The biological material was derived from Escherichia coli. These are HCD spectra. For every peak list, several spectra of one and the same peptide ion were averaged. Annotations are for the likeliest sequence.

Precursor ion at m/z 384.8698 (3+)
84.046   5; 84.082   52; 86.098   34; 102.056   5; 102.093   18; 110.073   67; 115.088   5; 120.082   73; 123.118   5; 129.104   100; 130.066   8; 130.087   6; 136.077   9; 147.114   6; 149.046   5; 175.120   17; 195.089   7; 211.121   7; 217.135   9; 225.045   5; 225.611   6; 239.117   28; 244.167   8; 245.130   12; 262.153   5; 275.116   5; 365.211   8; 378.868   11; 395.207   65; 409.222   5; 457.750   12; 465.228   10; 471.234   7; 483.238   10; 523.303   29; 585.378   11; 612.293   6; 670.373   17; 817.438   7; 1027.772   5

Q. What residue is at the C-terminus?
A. That is arginine (R).

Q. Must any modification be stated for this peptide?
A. No reportable modification.

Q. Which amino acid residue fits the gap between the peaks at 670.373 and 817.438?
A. Gap of 147.065 observed, consistent with residue mass 147.068 for phenylalanine (F).

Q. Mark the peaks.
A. 175.120 y1, 395.207 y3, 523.303 y4, 262.153 y4++, 670.373 y5, 817.438 y6, 409.222 y6++, 457.750 y7++, 239.117 b2, 483.238 b4, 465.228 b4-H2O, 612.293 b5-H2O, 211.121 a2, 378.868 precursor-H2O+++, 217.135 int(PF-CO), 245.130 int(PF), 84.082 imm. K-NH3, 110.073 imm. H, 120.082 imm. F, 136.077 imm. Y

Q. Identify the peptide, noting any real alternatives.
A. HTPFFKGYR
Reliability: 0.99
Also possible: nothing close